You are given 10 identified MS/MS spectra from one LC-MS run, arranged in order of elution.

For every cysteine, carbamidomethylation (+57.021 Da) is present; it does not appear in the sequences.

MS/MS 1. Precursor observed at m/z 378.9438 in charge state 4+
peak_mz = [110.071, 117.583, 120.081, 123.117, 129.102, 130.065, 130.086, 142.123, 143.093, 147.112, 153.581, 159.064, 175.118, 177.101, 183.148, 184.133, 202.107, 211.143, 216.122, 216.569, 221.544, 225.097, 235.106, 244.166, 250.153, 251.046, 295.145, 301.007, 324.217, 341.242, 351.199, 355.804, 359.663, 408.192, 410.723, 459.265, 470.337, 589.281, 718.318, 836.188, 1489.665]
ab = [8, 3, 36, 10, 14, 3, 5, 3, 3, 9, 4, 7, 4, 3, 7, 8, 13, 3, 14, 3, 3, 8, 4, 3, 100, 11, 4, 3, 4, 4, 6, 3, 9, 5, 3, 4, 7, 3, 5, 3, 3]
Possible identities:
- SHGIHGEPISFGFK (confidence 90%)
Molecular formula: C70H101N19O19
Error: -4.0 ppm
Share of listed intensity explained: 32%
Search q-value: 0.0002
Annotated peaks:
147.11  y1 +K
351.20  y3 +GF
225.10  b2 +SH
589.28  b6
295.15  b6++
718.32  b7 +E
359.66  b7++
408.19  b8++ +P
129.10  y1-H2O
130.09  y1-NH3
110.07  Imm-H
120.08  Imm-F

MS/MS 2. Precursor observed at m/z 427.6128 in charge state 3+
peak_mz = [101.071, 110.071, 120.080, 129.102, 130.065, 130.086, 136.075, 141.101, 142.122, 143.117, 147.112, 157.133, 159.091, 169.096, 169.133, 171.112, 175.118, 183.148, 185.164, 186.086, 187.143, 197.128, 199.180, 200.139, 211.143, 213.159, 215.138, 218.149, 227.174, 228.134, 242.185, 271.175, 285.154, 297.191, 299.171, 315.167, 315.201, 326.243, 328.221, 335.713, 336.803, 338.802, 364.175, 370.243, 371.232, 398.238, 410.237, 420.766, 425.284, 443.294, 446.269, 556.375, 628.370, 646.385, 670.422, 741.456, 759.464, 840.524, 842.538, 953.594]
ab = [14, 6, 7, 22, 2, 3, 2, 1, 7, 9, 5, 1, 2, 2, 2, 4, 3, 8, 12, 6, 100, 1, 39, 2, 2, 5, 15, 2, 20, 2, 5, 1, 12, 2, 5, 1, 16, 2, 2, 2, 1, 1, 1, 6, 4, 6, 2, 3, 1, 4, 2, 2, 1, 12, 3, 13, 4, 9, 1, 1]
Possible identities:
- TIIIVANLKPAK (confidence 99%)
Molecular formula: C60H109N15O15
Error: -4.8 ppm
Share of listed intensity explained: 79%
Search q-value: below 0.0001
Annotated peaks:
147.11  y1 +K
218.15  y2 +A
315.20  y3 +P
443.29  y4 +K
556.38  y5 +L
670.42  y6 +N
335.71  y6++
741.46  y7 +A
371.23  y7++
840.52  y8 +V
420.77  y8++
215.14  b2 +TI
328.22  b3 +I
129.10  y1-H2O
130.09  y1-NH3
200.14  y2-H2O
297.19  y3-H2O
425.28  y4-H2O
197.13  b2-H2O
187.14  a2
141.10  int. PA-CO
143.12  int. VA-CO
169.10  int. PA
171.11  int. VA
185.16  int. IV-CO
186.09  int. AN
199.18  int. II-CO
213.16  int. IV
227.17  int. II
228.13  int. NL
242.19  int. LK
285.15  int. VAN
299.17  int. ANL
326.24  int. IIV
398.24  int. IVAN

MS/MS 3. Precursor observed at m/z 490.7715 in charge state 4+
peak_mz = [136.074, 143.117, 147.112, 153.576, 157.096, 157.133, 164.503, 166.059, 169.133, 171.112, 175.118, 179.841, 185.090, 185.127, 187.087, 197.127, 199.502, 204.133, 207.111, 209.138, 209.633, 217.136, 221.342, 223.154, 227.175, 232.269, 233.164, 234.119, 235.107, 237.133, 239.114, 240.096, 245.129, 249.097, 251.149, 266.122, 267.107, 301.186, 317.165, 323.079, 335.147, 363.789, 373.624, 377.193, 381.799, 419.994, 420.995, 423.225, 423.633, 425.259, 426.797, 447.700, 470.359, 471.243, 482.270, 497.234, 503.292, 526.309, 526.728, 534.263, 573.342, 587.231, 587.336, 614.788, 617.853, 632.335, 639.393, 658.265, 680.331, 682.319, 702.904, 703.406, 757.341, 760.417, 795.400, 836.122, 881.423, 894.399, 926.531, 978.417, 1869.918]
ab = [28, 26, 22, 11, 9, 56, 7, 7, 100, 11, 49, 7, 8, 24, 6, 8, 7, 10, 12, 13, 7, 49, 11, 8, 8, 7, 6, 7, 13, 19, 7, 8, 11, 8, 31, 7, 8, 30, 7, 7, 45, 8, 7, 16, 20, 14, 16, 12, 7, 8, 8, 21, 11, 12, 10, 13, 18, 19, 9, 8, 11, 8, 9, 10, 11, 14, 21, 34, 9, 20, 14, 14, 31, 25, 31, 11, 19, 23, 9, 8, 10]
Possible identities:
- QQAIDGLVRPLHESLQR (confidence 90%)
Molecular formula: C84H142N28O26
Error: -4.1 ppm
Share of listed intensity explained: 14%
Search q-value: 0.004
Annotated peaks:
175.12  y1 +R
503.29  y4 +SLQ
632.34  y5 +E
617.85  y10++
702.90  y12++ +GL
760.42  y13++ +D
239.11  b2-H2O
240.10  b2-NH3
482.27  b9-H2O++
587.34  b11-H2O++
703.41  y12++ isotope

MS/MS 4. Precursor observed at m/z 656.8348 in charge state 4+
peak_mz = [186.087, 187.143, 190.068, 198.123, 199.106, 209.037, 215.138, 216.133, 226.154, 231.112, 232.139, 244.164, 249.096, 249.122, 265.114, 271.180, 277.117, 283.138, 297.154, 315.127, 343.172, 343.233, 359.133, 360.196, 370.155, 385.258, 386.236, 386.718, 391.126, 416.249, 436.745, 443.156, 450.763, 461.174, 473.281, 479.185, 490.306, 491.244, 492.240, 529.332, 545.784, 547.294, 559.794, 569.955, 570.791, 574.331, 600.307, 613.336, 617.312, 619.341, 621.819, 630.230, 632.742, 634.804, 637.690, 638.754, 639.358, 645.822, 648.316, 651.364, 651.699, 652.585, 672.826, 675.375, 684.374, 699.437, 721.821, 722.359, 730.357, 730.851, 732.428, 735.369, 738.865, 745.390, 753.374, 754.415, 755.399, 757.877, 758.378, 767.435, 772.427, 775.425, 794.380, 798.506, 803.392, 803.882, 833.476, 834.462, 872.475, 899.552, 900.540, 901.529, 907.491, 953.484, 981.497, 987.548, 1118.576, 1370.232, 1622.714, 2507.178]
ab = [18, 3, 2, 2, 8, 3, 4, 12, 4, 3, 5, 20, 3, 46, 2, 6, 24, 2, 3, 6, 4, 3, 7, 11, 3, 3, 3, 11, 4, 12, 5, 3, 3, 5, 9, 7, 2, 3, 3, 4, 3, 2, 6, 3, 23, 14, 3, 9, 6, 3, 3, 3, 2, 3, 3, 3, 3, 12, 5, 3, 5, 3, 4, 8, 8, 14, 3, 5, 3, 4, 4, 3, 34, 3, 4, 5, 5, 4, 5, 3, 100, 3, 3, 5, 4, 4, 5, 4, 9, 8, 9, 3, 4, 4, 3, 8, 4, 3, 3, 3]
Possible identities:
- RLYCLQFHPEVAHTPEGSTILR (confidence 90%)
Molecular formula: C117H182N34O33S
Error: -8.7 ppm
Share of listed intensity explained: 9%
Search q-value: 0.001
Annotated peaks:
775.43  y7
872.48  y8 +P
436.75  y8++
981.50  b7
491.24  b7++
1118.58  b8 +H
672.83  b10++ +PE
722.36  b11++ +V
757.88  b12++ +A
617.31  b15+++ +HTP
271.18  y2-NH3
547.29  y10-NH3++
745.39  y14-NH3++
652.59  precursor-NH3++++
758.38  b12++ isotope
Another precursor seems to contribute: VGGSLTVGILPTAK, 2+, precursor 656.89. Ions: y4 416.25, y5 529.33, y7 699.44, y8 798.51, y9 899.55

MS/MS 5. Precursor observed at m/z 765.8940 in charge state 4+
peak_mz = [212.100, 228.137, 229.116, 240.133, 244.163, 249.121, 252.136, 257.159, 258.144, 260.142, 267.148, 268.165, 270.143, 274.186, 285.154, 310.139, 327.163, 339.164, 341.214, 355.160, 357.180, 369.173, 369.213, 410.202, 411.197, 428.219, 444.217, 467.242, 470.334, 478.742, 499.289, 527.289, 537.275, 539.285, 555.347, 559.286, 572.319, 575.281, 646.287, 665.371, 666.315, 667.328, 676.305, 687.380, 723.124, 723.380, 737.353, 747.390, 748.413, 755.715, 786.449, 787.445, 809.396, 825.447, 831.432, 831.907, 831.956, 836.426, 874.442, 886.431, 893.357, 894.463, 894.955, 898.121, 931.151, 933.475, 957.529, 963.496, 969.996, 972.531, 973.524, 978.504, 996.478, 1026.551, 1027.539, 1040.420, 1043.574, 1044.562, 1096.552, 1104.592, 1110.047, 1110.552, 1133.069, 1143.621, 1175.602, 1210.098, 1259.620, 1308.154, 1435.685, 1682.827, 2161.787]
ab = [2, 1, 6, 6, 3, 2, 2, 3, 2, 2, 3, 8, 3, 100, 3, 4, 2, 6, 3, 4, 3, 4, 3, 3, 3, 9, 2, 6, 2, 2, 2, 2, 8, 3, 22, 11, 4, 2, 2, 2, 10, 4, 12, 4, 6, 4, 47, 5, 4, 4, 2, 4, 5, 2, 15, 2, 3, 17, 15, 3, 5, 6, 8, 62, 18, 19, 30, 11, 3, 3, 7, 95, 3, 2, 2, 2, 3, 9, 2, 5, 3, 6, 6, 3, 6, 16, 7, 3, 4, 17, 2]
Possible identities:
- TAPVAEARPPDPAPVRPQSQSVFCIDVR (confidence 90%)
Molecular formula: C133H214N40O41S
Error: -4.6 ppm
Share of listed intensity explained: 48%
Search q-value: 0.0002
Annotated peaks:
274.19  y2 +VR
809.40  y6
1435.69  y12
894.46  y15++ +PVR
978.50  y17++ +PA
1133.07  y20++ +PPD
755.72  y20+++
831.43  y22+++ +AR
874.44  y23+++ +E
898.12  y24+++ +A
931.15  y25+++ +V
963.50  y26+++ +P
270.14  b3 +TAP
369.21  b4 +V
257.16  y2-NH3
970.00  y17-NH3++
252.14  b3-H2O
972.53  b10-H2O
341.21  a4
229.12  int. ID
268.17  int. APV
310.14  int. PPD
575.28  int. PPDPAP
665.37  int. PVRPQS

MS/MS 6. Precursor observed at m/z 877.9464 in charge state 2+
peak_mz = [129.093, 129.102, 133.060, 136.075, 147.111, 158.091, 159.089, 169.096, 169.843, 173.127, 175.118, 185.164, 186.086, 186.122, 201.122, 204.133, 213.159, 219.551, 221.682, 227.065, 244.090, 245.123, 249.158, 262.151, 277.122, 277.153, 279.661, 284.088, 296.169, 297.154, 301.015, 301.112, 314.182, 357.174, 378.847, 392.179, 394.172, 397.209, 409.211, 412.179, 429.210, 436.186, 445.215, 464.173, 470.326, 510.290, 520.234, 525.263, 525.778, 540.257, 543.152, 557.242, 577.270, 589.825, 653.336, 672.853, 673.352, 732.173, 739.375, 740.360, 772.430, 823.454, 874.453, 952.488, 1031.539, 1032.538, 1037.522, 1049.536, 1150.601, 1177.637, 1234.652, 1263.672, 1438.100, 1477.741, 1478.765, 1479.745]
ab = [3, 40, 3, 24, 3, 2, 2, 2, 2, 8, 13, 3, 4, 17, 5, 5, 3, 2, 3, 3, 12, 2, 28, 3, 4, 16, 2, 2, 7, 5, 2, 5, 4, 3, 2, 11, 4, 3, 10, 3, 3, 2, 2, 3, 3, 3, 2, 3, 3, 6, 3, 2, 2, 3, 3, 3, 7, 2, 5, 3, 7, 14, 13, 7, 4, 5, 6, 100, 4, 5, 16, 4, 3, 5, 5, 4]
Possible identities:
- YLDQGKPEGLIMFSR selected as M+1 (confidence 90%)
Molecular formula: C79H124N20O23S
Share of listed intensity explained: 62%
Annotated peaks:
175.12  y1 +R
262.15  y2 +S
540.26  y4 +MF
653.34  y5 +I
823.45  y7 +GL
952.49  y8 +E
1049.54  y9 +P
1177.64  y10 +K
1234.65  y11 +G
1477.74  y13 +DQ
739.38  y13++
277.15  b2 +YL
392.18  b3 +D
520.23  b4 +Q
673.35  b12++
158.09  y1-NH3
245.12  y2-NH3
1031.54  y9-H2O
672.85  y12-H2O++
249.16  a2
186.09  int. QG
186.12  int. GK
244.09  int. DQ
301.11  int. DQG
314.18  int. QGK
357.17  int. LDQ
397.21  int. PEGL
429.21  int. DQGK
510.29  int. PEGLI
136.08  Imm-Y
1032.54  y9-H2O isotope

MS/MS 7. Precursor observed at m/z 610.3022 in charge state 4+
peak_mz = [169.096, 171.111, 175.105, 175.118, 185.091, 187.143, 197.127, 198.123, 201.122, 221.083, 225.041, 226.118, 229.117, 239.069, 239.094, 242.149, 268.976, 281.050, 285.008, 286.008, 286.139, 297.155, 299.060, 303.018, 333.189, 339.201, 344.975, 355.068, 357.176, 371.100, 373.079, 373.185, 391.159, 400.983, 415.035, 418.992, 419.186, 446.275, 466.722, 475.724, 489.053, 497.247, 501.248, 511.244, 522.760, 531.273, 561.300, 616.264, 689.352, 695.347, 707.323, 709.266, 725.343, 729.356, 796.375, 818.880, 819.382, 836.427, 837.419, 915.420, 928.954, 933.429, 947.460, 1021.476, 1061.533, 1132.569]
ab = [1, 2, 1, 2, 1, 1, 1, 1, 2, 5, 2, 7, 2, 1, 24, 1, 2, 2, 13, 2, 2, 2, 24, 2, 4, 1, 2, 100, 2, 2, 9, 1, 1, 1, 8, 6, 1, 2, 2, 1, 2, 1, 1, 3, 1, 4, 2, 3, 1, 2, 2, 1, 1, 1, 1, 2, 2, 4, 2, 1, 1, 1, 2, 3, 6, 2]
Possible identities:
- AGIDPQAHCDKLAPQFQDLWK (confidence 90%)
Molecular formula: C109H164N30O32S
Error: -2.1 ppm
Share of listed intensity explained: 11%
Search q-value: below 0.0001
Annotated peaks:
333.19  y2 +WK
446.28  y3 +L
561.30  y4 +D
689.35  y5 +Q
836.43  y6 +F
1061.53  y8 +PQ
531.27  y8++
1132.57  y9 +A
928.95  y15++
242.15  b3 +AGI
357.18  b4 +D
947.46  y7-NH3
522.76  y8-NH3++

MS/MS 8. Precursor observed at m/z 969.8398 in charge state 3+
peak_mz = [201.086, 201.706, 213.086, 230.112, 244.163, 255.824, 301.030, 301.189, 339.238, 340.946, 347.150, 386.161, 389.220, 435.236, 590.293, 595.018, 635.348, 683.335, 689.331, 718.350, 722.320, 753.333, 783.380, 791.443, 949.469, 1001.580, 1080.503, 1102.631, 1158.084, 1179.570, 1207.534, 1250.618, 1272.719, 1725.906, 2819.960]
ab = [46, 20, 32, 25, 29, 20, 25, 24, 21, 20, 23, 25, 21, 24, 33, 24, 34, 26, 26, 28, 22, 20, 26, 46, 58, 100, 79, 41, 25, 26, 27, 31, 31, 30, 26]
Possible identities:
- LIQHGDADVMVAGGAEAAVTPLGVAGFAAAK (confidence 90%)
Molecular formula: C128H207N35O40S
Error: +0.5 ppm
Share of listed intensity explained: 50%
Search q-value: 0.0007
Annotated peaks:
635.35  y7
791.44  y9 +GV
1001.58  y11 +PL
1102.63  y12 +T
1272.72  y14 +AV
949.47  b9
1080.50  b10 +M
1179.57  b11 +V
590.29  b11++
1250.62  b12 +A
718.35  b15++ +GGA
201.09  int. AE

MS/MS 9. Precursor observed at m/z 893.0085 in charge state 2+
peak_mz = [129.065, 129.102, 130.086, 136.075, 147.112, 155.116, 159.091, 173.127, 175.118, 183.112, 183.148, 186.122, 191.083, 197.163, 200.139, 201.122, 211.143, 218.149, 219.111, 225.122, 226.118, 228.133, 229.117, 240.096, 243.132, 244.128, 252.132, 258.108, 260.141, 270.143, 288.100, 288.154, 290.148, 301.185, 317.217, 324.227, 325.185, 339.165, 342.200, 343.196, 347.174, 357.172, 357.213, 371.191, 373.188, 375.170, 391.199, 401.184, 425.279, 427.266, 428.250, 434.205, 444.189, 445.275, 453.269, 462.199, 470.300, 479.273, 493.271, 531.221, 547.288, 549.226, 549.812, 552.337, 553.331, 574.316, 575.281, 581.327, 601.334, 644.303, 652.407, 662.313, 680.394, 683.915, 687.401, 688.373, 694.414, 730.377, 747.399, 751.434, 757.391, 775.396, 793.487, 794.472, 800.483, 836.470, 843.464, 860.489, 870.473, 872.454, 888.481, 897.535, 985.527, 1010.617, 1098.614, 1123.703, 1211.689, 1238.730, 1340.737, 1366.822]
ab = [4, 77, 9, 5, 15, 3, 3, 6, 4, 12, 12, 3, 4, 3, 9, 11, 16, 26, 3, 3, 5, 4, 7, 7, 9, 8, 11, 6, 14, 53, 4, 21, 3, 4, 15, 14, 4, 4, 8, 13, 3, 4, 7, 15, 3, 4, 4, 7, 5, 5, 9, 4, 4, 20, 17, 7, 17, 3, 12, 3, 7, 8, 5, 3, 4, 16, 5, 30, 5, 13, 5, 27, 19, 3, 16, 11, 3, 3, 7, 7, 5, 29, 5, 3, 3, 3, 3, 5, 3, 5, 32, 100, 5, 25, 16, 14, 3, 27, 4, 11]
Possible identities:
- ISSMKDLLPILEQVAK (confidence 99%)
Molecular formula: C80H141N19O24S
Error: -5.2 ppm
Share of listed intensity explained: 83%
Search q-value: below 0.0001
Annotated peaks:
147.11  y1 +K
218.15  y2 +A
317.22  y3 +V
445.28  y4 +Q
574.32  y5 +E
687.40  y6 +L
800.48  y7 +I
897.54  y8 +P
1010.62  y9 +L
1123.70  y10 +L
1238.73  y11 +D
1366.82  y12 +K
683.92  y12++
836.47  y15++ +SSM
201.12  b2 +IS
288.15  b3 +S
547.29  b5 +MK
662.31  b6 +D
775.40  b7 +L
888.48  b8 +L
985.53  b9 +P
493.27  b9++
1098.61  b10 +I
549.81  b10++
1211.69  b11 +L
1340.74  b12 +E
129.10  y1-H2O
130.09  y1-NH3
200.14  y2-H2O
427.27  y4-H2O
428.25  y4-NH3
183.11  b2-H2O
270.14  b3-H2O
401.18  b4-H2O
644.30  b6-H2O
757.39  b7-H2O
870.47  b8-H2O
173.13  a2
747.40  a7
860.49  a8
183.15  int. LP-CO
211.14  int. LP
225.12  int. LE-H2O
228.13  int. QV
229.12  int. DL
240.10  int. EQ-H2O
243.13  int. LE
244.13  int. KD
258.11  int. EQ
260.14  int. MK
324.23  int. LLP
339.17  int. EQV-H2O
342.20  int. DLL
347.17  int. SMK
357.17  int. EQV
357.21  int. KDL
371.19  int. LEQ
375.17  int. MKD
434.21  int. SSMK
453.27  int. PILE
462.20  int. SMKD
581.33  int. PILEQ
680.39  int. PILEQV

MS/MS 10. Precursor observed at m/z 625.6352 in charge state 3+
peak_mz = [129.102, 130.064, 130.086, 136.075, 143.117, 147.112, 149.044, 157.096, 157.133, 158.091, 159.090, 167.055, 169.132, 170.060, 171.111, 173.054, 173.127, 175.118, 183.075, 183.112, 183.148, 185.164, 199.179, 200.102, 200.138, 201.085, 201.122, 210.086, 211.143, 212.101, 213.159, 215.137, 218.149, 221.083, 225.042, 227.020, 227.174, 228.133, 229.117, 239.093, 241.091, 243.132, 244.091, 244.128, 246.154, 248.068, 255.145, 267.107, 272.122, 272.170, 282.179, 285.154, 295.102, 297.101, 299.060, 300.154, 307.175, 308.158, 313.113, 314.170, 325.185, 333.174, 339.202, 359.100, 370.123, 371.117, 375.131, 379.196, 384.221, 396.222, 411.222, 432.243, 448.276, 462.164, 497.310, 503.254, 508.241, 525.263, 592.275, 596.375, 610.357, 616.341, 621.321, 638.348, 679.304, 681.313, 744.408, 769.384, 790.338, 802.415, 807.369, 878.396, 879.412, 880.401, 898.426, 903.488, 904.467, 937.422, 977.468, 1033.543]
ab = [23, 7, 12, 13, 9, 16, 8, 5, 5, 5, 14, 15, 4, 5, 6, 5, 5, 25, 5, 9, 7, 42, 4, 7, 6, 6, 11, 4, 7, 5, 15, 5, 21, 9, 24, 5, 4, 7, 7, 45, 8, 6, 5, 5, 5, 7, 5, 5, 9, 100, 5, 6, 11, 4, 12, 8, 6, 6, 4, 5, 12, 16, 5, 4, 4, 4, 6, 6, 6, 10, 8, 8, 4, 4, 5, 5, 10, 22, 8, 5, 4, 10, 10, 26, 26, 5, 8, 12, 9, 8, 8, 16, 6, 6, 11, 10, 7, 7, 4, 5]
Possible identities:
- NPLAELMEVAQSCVDAK (confidence 99%)
Molecular formula: C78H131N21O28S2
Error: -4.1 ppm
Share of listed intensity explained: 35%
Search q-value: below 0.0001
Annotated peaks:
147.11  y1 +K
218.15  y2 +A
333.17  y3 +D
432.24  y4 +V
592.28  y5 +C
679.30  y6 +S
807.37  y7 +Q
878.40  y8 +A
977.47  y9 +V
212.10  b2 +NP
325.19  b3 +L
396.22  b4 +A
525.26  b5 +E
638.35  b6 +L
769.38  b7 +M
898.43  b8 +E
129.10  y1-H2O
130.09  y1-NH3
200.14  y2-H2O
201.12  y2-NH3
790.34  y7-NH3
307.18  b3-H2O
308.16  b3-NH3
379.20  b4-NH3
508.24  b5-NH3
621.32  b6-NH3
282.18  int. PLA
300.15  int. EVA
314.17  int. LAE
375.13  int. CVD
411.22  int. PLAE
462.16  int. SCVD

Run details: The sample originates from Nitrospira moscoviensis. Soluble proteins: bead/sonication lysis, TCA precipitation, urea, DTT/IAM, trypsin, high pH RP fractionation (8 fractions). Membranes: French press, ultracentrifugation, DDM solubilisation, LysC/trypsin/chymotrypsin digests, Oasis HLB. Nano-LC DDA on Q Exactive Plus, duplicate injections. The sample: run type: fraction series; strain: M-1; genome: NZ_CP011801.1; material: cells; medium: NOB mineral salts medium with nitrite; setting: membrane bioreactor, steady state; extract: soluble protein fraction, high pH reversed-phase fractionated; fraction: high pH fraction 6. Peptides were produced with trypsin as the protease.